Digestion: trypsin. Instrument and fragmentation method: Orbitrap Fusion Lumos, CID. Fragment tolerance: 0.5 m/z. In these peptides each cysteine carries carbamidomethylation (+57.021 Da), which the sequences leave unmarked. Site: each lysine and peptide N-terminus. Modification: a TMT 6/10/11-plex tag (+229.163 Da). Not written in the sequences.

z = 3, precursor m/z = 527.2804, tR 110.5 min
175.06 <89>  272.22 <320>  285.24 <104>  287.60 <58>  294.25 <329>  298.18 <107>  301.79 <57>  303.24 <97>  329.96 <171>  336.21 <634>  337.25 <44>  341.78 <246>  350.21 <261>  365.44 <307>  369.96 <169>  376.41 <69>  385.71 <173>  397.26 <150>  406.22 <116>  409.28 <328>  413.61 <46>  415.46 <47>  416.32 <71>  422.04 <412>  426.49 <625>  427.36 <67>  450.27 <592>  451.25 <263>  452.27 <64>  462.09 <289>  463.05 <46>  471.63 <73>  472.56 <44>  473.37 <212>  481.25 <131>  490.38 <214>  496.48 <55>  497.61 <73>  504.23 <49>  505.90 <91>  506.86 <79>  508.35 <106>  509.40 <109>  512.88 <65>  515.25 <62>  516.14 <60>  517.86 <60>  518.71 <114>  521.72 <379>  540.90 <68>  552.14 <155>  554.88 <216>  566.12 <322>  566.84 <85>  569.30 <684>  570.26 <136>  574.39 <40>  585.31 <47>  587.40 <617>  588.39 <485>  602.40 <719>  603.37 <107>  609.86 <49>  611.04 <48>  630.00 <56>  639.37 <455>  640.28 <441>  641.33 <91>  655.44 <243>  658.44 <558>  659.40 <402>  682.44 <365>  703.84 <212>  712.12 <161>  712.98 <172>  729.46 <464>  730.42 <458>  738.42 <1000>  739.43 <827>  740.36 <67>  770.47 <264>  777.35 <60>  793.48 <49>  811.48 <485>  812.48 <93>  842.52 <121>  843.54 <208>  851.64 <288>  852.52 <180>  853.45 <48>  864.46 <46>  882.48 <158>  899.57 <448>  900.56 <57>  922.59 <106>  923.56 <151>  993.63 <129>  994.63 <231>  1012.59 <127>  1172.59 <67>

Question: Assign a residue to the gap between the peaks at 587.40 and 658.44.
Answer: Measured gap 71.04 versus residue mass 71.04: a match to alanine (A).

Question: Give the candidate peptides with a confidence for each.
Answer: DYMVLAAHFQR - secure

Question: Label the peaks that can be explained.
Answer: b4 = 738.42, y4-H2O = 569.30, b5^2 = 426.49, y4 = 587.40, y3 = 450.27, y5 = 658.44, y6 = 729.46, b3 or b9^2 = 639.37, y7^2 = 422.04, precursor-H2O^3 = 521.72, y4^2 = 294.25, b8^2 = 566.12, y6^2 = 365.44, b6^2 = 462.09, b5 = 851.64, b2-H2O = 490.38, b5+i = 852.52, y5^2 = 329.96, y4-H2O+i = 570.26, b7 = 993.63, y7 = 842.52, b6 = 922.59, b2 = 508.35, y2-H2O = 285.24, y2 = 303.24, y1 = 175.06

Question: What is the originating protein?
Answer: Zinc finger protein 592 (ZNF592, Q92610), residues 722 to 732.

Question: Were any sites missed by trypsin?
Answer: No missed cleavages.

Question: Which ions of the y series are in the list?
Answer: y1, y2, y3, y4, y5, y6 and y7.

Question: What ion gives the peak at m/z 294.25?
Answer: mz=294.25; ion=y4^2; description=the last 4 residues (HFQR), charge 2+